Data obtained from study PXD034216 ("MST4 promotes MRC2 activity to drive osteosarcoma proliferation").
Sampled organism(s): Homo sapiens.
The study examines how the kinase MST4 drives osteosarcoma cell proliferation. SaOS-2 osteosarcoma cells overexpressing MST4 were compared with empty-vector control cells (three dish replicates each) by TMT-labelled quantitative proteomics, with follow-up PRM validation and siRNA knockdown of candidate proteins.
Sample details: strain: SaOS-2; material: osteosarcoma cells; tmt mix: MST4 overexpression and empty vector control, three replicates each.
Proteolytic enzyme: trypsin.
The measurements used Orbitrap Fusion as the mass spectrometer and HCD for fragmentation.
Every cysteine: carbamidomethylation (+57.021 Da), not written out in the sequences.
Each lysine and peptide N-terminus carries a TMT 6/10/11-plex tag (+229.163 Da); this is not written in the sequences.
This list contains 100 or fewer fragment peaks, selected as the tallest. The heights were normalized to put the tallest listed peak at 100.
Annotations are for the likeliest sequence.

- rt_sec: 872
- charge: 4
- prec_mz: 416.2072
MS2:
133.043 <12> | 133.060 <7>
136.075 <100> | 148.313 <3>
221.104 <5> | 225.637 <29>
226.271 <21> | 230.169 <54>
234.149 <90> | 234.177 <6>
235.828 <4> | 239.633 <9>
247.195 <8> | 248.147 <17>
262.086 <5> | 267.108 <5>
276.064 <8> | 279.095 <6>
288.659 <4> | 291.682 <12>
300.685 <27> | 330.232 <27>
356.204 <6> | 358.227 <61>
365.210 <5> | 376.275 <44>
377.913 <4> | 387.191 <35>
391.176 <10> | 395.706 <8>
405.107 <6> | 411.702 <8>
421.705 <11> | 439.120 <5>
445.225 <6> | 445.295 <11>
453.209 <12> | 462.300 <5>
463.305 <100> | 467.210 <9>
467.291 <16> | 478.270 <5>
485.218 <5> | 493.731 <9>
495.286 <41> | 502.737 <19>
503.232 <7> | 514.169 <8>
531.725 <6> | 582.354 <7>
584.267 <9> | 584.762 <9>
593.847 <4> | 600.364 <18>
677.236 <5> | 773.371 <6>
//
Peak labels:
y1	376.275
y2	463.305
y3	600.364
y3++	300.685
y4++	365.210
y5++	445.225
y6++	502.737
y7++	584.267
b1	358.227
b2	495.286
b2++	248.147
b4	773.371
b4++	387.191
b5++	467.210
b6++	531.725
y2-H2O	445.295
y3-H2O	582.354
y3-H2O++	291.682
y4-H2O++	356.204
y6-H2O++	493.731
b2-NH3++	239.633
a1	330.232
a2	467.291
precursor-H2O++++	411.702
int EH	267.108
int N[+0.9840]C	276.064
int YN[+0.9840]	279.095
int N[+0.9840]CE	405.107
int CEHS	514.169
C(cam) immonium	133.043
Y immonium	136.075
cleaved tag	230.169
Call: QHYN[+0.9840]CEHSK [firm]
PTMs: deamidation on N4
Elemental formula: C65[13C]8H110N18[15N]2O22S
Calculated mass: 1660.8033 Da
Error: -2.2 ppm
Matched intensity: 72%
Bonds covered: 8 of 8
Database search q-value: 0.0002
Taxon: Homo sapiens
Precursor neutral mass: 1660.800 Da
Order not shown by the fragments: none